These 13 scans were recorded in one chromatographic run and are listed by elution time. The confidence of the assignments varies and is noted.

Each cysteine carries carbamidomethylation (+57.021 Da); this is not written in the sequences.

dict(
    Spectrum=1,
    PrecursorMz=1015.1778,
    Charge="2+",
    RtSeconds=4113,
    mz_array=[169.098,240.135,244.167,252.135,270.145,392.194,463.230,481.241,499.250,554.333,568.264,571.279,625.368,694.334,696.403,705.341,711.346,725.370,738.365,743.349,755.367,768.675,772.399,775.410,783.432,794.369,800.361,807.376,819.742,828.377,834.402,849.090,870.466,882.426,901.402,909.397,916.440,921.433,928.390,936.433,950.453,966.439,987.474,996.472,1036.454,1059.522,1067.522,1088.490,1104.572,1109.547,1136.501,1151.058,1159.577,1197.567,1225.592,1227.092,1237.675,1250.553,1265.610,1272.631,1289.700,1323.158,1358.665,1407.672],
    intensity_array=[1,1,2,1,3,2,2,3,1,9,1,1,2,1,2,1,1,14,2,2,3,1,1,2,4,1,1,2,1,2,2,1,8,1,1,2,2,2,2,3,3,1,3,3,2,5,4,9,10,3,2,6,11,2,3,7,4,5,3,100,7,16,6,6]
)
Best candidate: no confident match
Observed mass: 2028.341 Da

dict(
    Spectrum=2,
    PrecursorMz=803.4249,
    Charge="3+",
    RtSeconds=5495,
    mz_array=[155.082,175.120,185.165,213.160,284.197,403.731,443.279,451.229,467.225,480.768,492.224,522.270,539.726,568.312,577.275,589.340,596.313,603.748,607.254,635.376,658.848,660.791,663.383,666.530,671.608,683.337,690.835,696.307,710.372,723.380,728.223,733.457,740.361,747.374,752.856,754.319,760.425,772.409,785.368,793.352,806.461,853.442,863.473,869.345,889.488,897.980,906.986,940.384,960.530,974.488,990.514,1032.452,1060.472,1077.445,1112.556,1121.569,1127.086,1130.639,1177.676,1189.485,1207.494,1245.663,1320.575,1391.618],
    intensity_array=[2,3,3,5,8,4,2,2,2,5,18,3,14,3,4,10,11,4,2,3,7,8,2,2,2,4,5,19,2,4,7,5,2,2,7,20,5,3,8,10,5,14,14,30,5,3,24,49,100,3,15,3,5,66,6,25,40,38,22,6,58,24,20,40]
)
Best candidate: no peptide assigned
Observed mass: 2407.253 Da
A peptide near this m/z would explain some peaks: VIAIEHADFDGMER, 2+, precursor 801.88. Ions: 175.120 = y1, 213.160 = b2, 284.197 = b3, 492.224 = y4, 607.254 = y5, 663.383 = b6, 754.319 = y6, 869.345 = y7, 940.384 = y8, 1077.445 = y9

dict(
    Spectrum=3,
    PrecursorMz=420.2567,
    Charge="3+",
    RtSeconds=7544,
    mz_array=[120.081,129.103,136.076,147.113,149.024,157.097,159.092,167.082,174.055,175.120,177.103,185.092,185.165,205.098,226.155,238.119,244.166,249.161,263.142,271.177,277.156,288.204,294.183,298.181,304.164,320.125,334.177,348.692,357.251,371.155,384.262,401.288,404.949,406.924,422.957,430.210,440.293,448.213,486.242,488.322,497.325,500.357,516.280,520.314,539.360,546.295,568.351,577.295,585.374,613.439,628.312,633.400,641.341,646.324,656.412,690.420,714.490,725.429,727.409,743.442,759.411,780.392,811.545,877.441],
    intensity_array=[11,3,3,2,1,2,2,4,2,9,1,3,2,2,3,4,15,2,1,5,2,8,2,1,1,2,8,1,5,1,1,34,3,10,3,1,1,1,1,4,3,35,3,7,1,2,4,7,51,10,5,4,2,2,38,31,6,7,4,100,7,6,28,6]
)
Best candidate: unidentified
Observed mass: 1257.748 Da

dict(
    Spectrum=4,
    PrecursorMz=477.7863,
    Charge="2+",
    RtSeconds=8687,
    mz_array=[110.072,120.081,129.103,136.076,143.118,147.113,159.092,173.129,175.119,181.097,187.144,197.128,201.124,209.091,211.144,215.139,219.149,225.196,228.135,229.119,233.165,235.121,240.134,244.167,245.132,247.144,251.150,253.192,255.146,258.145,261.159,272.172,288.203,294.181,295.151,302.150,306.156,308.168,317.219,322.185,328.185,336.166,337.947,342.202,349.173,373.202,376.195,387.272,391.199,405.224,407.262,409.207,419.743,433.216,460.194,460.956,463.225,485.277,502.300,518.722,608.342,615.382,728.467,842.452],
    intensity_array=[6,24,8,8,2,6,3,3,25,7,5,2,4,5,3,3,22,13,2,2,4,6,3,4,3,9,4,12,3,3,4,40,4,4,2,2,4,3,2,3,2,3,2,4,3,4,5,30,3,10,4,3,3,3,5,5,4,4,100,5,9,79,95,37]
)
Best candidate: EPLLDLVR
Confidence: high
Modifications: none | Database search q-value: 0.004 | Observed mass: 953.558 Da
Marked peaks: 175.119 = y1, 387.272 = y3, 502.300 = y4, 615.382 = y5, 728.467 = y6, 485.277 = y4-NH3, 209.091 = b2-H2O, 201.124 = int. LD-CO, 211.144 = int. PL, 229.119 = int. LD, 328.185 = int. DLV, 342.202 = int. LLD

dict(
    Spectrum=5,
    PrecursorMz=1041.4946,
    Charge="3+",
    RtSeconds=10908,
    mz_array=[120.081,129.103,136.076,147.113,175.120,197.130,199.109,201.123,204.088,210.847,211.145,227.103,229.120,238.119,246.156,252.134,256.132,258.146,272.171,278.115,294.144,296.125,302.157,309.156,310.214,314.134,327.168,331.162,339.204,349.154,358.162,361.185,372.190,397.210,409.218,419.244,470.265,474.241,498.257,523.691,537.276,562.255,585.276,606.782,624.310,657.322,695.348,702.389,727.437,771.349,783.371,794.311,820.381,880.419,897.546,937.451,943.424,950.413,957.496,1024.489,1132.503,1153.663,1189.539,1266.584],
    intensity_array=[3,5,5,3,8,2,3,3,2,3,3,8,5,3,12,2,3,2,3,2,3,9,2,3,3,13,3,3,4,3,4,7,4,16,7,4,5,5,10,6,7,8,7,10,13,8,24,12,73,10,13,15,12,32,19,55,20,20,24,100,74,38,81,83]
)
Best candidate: ALEM(ox)TLGHLDDLVETTTGGQSGGQASQAYR
Confidence: high
Modifications: oxidation on M4 | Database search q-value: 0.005 | Observed mass: 3121.462 Da
Marked peaks: 175.120 = y1, 409.218 = y3, 537.276 = y4, 624.310 = y5, 695.348 = y6, 880.419 = y8, 937.451 = y9, 1024.489 = y10, 1266.584 = y13, 562.255 = b5, 606.782 = b11^2, 397.210 = b4-CH4SO, 498.257 = b5-CH4SO, 657.322 = b6-H2O, 136.076 = imm(Y)

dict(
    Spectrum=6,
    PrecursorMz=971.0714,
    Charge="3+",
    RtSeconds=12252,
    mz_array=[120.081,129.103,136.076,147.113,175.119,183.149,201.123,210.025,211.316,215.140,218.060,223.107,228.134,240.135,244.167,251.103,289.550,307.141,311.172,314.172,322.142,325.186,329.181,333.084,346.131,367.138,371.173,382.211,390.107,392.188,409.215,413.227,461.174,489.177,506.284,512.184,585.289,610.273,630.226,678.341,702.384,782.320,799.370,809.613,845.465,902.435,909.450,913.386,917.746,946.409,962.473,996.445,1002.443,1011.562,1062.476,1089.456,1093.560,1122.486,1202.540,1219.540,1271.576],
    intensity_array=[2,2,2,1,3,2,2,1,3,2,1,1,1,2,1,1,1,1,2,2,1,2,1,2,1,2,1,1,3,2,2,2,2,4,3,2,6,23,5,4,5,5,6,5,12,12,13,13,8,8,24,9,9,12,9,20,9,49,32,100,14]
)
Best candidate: GCGDVPEGCGEFGPWSPPLDDFNNCK
Confidence: high
Modifications: only the fixed ones | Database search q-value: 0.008 | Observed mass: 2910.192 Da
Marked peaks: 147.113 = y1, 307.141 = y2, 1122.486 = y9, 1219.540 = y10, 610.273 = y10^2, 218.060 = b2, 390.107 = b4, 489.177 = b5, 129.103 = y1-H2O, 333.084 = int. CGD, 371.173 = int. PWS, 120.081 = imm(F)

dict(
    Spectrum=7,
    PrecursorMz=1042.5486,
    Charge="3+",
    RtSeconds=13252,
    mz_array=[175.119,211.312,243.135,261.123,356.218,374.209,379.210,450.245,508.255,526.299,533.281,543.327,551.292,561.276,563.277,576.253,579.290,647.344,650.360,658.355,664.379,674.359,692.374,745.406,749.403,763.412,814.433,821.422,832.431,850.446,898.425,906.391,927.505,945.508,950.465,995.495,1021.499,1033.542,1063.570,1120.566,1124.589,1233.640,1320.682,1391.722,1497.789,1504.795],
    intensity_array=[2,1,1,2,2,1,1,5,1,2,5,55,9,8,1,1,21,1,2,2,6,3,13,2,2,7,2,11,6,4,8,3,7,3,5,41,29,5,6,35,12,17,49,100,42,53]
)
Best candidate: no reliable match
Observed mass: 3124.624 Da
A peptide near this m/z would explain some peaks: ELAAGHIASLVAEYDPVATR, 2+, precursor 1042.05. Ions: 175.119 = y1, 243.135 = b2, 543.327 = y5, 579.290 = b6, 658.355 = y6, 692.374 = b7, 763.412 = b8, 850.446 = b9, 1021.499 = y9, 1120.566 = y10, 1233.640 = y11, 1320.682 = y12, 1391.722 = y13, 1504.795 = y14

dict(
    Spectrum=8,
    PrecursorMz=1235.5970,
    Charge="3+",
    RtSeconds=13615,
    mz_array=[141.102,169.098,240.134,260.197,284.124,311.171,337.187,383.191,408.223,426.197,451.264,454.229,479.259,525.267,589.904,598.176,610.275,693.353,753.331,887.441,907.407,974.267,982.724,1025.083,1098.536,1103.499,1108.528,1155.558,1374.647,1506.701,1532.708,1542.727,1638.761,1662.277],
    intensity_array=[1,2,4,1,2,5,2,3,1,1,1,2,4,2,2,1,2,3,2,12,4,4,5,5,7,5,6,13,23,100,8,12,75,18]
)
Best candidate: VDPAPAAAPESEYEYLLHLPEQEGPNPENATDLK
Confidence: low
Observed mass: 3703.769 Da
Marked peaks: 260.197 = y2, 887.441 = y8, 1098.536 = y10, 1155.558 = y11, 1638.761 = y15, 1506.701 = y26^2, 383.191 = b4, 693.353 = b8, 141.102 = int. PA-CO, 169.098 = int. PA, 240.134 = int. APA, 284.124 = int. DPA, 311.171 = int. APAA, 337.187 = int. PAPA, 408.223 = int. PAPAA, 479.259 = int. PAPAAA

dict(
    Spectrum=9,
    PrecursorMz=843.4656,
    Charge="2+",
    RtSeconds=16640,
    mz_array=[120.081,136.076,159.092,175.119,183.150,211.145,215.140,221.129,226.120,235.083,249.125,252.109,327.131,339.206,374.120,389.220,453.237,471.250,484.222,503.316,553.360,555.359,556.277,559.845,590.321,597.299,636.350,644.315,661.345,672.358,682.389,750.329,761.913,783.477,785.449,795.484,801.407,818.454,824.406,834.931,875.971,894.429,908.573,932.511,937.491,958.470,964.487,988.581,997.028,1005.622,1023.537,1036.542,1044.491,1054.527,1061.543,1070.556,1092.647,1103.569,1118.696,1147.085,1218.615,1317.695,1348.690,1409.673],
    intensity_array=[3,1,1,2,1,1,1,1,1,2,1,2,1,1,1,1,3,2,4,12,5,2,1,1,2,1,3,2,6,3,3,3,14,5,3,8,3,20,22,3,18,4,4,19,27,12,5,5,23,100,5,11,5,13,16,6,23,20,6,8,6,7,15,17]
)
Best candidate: no peptide assigned
Observed mass: 1684.917 Da

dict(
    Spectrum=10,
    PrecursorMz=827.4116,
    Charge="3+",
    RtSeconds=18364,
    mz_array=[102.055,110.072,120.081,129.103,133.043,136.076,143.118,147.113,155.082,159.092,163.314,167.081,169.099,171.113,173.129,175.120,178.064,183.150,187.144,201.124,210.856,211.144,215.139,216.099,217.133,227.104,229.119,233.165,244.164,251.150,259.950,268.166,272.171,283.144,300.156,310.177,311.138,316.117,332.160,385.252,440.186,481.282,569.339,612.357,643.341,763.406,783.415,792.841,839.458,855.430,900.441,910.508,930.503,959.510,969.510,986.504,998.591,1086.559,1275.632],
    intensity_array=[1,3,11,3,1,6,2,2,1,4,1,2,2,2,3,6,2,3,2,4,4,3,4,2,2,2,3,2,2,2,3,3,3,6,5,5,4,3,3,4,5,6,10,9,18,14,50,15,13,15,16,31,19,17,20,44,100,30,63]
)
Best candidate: TLLHFFASSVCCFGPIYAVYK
Confidence: moderate
Observed mass: 2479.213 Da
Marked peaks: 147.113 = y1, 310.177 = y2, 643.341 = y5, 910.508 = y8, 215.139 = b2, 612.357 = b5, 129.103 = y1-H2O, 986.504 = b9-H2O, 187.144 = a2, 268.166 = int. GPI, 110.072 = imm(H), 120.081 = imm(F), 133.043 = imm(C(cam)), 136.076 = imm(Y)

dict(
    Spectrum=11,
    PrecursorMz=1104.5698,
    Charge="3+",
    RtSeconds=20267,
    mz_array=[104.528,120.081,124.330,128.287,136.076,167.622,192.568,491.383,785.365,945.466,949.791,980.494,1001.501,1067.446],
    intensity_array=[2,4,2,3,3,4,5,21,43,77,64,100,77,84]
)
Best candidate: no reliable match
Observed mass: 3310.688 Da

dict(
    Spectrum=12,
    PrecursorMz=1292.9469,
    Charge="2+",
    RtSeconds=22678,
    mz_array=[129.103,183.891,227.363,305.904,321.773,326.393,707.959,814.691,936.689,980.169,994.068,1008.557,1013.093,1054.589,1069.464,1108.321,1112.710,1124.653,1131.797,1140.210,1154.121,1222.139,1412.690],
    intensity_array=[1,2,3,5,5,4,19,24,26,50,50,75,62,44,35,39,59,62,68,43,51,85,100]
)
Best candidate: unknown
Observed mass: 2583.879 Da

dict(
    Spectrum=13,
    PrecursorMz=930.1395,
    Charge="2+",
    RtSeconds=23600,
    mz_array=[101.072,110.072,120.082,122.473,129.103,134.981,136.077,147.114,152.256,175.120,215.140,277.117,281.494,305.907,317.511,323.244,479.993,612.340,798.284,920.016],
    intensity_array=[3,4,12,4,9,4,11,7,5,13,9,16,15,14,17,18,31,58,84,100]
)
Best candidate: none found
Observed mass: 1858.264 Da

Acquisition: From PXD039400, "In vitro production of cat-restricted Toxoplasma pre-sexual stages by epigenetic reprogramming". Organisms in this study: Homo sapiens and Toxoplasma gondii RH. Conditions of this sample: strain: RH AP2XII-1 mAID / AP2XI-2 mAID; material: infected human foreskin fibroblast cells; genotype: AP2XII-1 and AP2XI-2 conditional double knockdown (auxin-inducible degron); treatment: indole-3-acetic acid (AP2 depletion); time: 48 h; medium: DMEM with 10% fetal bovine serum. Proteolysis was carried out with trypsin. Source instrument: Q Exactive HF.